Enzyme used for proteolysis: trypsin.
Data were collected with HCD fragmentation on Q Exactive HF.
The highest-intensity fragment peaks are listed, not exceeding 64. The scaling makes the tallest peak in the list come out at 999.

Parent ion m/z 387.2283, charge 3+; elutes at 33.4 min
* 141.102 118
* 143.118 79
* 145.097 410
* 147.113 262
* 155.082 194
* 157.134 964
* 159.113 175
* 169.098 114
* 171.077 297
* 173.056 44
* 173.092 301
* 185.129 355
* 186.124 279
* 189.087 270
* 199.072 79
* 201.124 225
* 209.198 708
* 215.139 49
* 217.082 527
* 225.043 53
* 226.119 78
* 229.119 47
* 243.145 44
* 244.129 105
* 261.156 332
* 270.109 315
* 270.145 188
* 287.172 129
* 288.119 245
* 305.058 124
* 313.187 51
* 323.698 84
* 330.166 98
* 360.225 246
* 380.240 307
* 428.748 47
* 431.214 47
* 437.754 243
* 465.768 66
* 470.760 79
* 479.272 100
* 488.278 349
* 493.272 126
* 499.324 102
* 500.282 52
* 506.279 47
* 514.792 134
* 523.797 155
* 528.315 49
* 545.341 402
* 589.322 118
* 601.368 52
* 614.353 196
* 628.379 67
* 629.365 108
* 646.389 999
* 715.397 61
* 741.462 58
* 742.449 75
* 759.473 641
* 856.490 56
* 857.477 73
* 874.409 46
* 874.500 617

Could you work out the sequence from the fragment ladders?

At charge 3+, a precursor m/z of 387.2283 gives a neutral mass of 1158.663 Da.

y-ion ladder, read starting at the C-terminus, from H2O plus a proton (19.018):
y1 147.113: +128.095 = K
y2 261.156: +114.043 = N
y3 360.225: +99.069 = V
y4 545.341: +185.116 = K(+57.02)
y5 646.389: +101.048 = T
y6 759.473: +113.084 = L/I
y7 874.500: +115.027 = D
What is left from the last y ion to MH+: 285.17 = a gap (residues unknown)

Partial sequence: <285.17>DLTK[Carbamidomethyl]VNK. L is written for L/I.

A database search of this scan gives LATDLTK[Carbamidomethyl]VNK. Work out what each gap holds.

LAT weighs 285.169, for the gap of 285.17.
The whole peptide comes to 1158.661 Da, against 1158.663 measured.

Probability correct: 90%
Fragment matches: {"646.39": "y5", "157.13": "a2", "759.47": "y6", "874.50": "y7", "217.08": "int. TD", "145.10": "int. AT-CO", "545.34": "y4", "185.13": "b2", "488.28": "y8++", "261.16": "y2", "270.11": "int. ATD-H2O", "380.24": "y6++", "173.09": "int. AT", "189.09": "int. TD-CO", "147.11": "y1", "360.23": "y3", "288.12": "int. ATD", "437.75": "y7++", "201.12": "int. DL-CO", "155.08": "int. AT-H2O", "523.80": "y9++", "514.79": "y9-H2O++", "287.17": "int. TK[Carbamidomethyl]", "629.37": "y5-NH3", "244.13": "y2-NH3", "499.32": "int. LTK[Carbamidomethyl]V", "479.27": "y8-H2O++", "330.17": "int. TDL", "323.70": "y5++", "199.07": "int. TD-H2O", "742.45": "y6-NH3", "857.48": "y7-NH3", "628.38": "y5-H2O", "741.46": "y6-H2O", "856.49": "y7-H2O", "500.28": "int. TK[Carbamidomethyl]VN", "528.32": "y4-NH3", "215.14": "int. LT", "428.75": "y7-H2O++", "431.21": "int. TDLT", "229.12": "int. DL", "243.15": "y2-H2O"}